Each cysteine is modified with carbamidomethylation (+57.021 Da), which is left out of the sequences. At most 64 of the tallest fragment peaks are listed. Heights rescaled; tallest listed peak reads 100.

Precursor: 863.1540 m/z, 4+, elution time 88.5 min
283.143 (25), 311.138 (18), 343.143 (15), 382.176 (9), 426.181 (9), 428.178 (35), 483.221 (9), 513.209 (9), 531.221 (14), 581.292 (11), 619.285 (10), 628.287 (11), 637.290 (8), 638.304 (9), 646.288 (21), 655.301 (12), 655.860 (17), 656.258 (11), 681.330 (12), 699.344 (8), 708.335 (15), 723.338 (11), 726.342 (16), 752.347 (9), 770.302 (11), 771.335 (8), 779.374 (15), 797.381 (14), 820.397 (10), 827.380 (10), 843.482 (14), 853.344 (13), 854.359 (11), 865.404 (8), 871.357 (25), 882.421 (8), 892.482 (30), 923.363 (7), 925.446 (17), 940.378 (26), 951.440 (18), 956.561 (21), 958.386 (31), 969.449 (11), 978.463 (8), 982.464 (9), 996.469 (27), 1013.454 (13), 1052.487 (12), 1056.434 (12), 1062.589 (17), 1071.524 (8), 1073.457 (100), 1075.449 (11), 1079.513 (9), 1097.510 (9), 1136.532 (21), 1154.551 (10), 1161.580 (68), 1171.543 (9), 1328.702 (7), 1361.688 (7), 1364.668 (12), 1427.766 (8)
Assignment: YFATTAAAQATGPLMGAATEAGNPIPSGGEPMNTSP (90%)
Mods: none | Molecular formula: C148H229N39O52S2 | Calculated mass: 3448.5915 Da | Mass error: -1.3 ppm | Share of listed intensity explained: 51% | Backbone bonds with an ion: 13 of 35 | Protein match: Protein phosphatase PP2A regulatory subunit A (SMACR_01919, A0A8S8ZHQ9) | Observed mass: 3448.587 Da | Residues the ladder does not order: Y1-F2, T5-A6, P13-L14, M15-I25, P26-E30, P31-P36
Identified fragments:
283.143 25 a2
311.138 18 b2
343.143 15 int PMN
382.176 9 b3
426.181 9 unknown
428.178 35 int PSGGE
483.221 9 b4
513.209 9 unknown
531.221 14 y5-H2O
581.292 11 unknown
619.285 10 unknown
628.287 11 y6-H2O
637.290 8 b6-H2O
638.304 9 unknown
646.288 21 y6
655.301 12 b6
655.860 17 unknown
656.258 11 unknown
681.330 12 unknown
699.344 8 unknown
708.335 15 b7-H2O
723.338 11 unknown
726.342 16 b7
752.347 9 unknown
770.302 11 unknown
771.335 8 unknown
779.374 15 b8-H2O
797.381 14 b8
820.397 10 unknown
827.380 10 unknown
843.482 14 unknown
853.344 13 unknown
854.359 11 unknown
865.404 8 unknown
871.357 25 y9-H2O
882.421 8 unknown
892.482 30 unknown
923.363 7 unknown
925.446 17 b9
940.378 26 unknown
951.440 18 unknown
956.561 21 unknown
958.386 31 y10-H2O
969.449 11 unknown
978.463 8 b10-H2O
982.464 9 unknown
996.469 27 b10
1013.454 13 unknown
1052.487 12 unknown
1056.434 12 y11-NH3
1062.589 17 unknown
1071.524 8 unknown
1073.457 100 y11
1075.449 11 unknown
1079.513 9 b11-H2O
1097.510 9 b11
1136.532 21 b12-H2O
1154.551 10 b12
1161.580 68 unknown
1171.543 9 unknown
1328.702 7 unknown
1361.688 7 unknown
1364.668 12 b14
1427.766 8 unknown

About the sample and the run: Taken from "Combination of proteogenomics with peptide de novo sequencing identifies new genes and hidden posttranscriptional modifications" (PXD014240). The sample is from Sordaria macrospora. Sample details: strain: R19027 (wild type); genotype: wild type; genome: PRJNA391581; material: mycelium; time: 7 days; medium: BMM liquid medium; method: trypsin digestion, pH 8. Digestion protease: trypsin.